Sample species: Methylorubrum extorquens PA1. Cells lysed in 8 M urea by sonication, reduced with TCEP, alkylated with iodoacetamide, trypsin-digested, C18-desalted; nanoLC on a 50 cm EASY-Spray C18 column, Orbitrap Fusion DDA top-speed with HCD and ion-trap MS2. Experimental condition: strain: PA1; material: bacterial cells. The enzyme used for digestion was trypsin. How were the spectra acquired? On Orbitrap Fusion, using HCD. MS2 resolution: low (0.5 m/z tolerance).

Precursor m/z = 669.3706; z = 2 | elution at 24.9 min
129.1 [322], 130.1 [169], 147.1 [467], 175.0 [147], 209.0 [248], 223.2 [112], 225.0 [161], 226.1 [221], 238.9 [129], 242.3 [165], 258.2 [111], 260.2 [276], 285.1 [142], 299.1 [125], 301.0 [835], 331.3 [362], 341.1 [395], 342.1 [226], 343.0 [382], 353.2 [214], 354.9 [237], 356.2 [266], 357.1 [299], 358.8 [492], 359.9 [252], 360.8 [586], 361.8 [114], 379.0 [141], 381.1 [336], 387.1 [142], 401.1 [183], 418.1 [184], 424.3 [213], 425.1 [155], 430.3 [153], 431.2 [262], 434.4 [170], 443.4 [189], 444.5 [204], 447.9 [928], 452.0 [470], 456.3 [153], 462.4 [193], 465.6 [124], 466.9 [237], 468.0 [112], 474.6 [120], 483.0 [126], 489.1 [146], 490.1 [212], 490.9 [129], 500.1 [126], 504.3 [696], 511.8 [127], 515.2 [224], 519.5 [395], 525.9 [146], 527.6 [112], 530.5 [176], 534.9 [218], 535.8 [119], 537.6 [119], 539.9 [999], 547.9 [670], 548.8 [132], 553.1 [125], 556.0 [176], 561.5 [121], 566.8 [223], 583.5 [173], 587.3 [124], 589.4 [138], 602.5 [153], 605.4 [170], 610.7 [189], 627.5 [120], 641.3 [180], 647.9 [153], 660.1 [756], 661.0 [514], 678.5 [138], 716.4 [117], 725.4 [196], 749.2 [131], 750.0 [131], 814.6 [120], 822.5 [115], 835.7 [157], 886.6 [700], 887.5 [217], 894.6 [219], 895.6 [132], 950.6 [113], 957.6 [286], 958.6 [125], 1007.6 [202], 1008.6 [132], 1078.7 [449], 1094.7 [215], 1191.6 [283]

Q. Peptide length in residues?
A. 13 residues long.

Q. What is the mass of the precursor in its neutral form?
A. Subtract 1.00728 from the m/z and multiply the result by 2: 1336.727 Da.

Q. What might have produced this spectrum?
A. GSVHAHAYALALK
Confidence: 0.99
Alternatives: none

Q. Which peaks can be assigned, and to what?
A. {"147.1": "y1", "260.2": "y2", "331.3": "y3", "444.5": "y4", "515.2": "y5", "678.5": "y6", "886.6": "y8", "957.6": "y9", "1094.7": "y10", "547.9": "y10^2", "381.1": "b4", "452.0": "b5", "589.4": "b6", "894.6": "b9", "447.9": "b9^2", "1007.6": "b10", "504.3": "b10^2", "1078.7": "b11", "539.9": "b11^2", "1191.6": "b12", "129.1": "y1-H2O", "226.1": "b3-H2O", "434.4": "b5-H2O", "353.2": "a4", "424.3": "a5", "887.5": "y8 M+1", "895.6": "b9 M+1", "958.6": "y9 M+1", "1008.6": "b10 M+1"}

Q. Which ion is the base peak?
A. Identity of m/z 539.9: b11^2 - the first 11 residues (GSVHAHAYALA), charge 2+.